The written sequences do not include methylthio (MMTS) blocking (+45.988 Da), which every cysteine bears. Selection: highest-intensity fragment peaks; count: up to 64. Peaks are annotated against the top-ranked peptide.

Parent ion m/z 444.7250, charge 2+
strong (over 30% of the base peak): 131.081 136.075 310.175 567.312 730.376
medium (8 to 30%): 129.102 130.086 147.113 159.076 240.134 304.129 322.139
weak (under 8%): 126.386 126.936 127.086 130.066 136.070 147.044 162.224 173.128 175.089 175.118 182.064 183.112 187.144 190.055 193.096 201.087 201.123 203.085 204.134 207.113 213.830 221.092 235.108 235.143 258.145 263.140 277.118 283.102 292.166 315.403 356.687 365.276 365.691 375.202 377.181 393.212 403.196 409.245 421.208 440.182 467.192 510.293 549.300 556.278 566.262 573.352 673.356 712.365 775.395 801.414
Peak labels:
147.113,y1 +K
310.175,y2 +Y
409.245,y3 +V
510.293,y4 +T
567.312,y5 +G
730.376,y6 +Y
365.691,y6++
801.414,y7 +A
159.076,b2 +SA
322.139,b3 +Y
129.102,y1-H2O
130.086,y1-NH3
292.166,y2-H2O
549.300,y5-H2O
712.365,y6-H2O
356.687,y6-H2O++
304.129,b3-H2O
131.081,a2
173.128,internal TV-CO
183.112,internal TV-H2O
193.096,internal YG-CO
201.123,internal TV
207.113,internal AY-CO
221.092,internal YG
235.108,internal AY
235.143,internal VY-CO
240.134,internal GTV-H2O
258.145,internal GTV
263.140,internal VY
421.208,internal YGTV
136.075,imm. Y
Rank 1: SAYGTVYK, 99%
Chemical formula: C41H61N9O13
Monoisotopic mass: 887.4389 Da
Mass error: -3.9 ppm
Matched intensity: 89%
Bond coverage: 7 of 7
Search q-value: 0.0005

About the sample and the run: Sample: Marchantia polymorpha. Cleavage enzyme: trypsin. Run on Orbitrap Exploris 480, fragmented with HCD.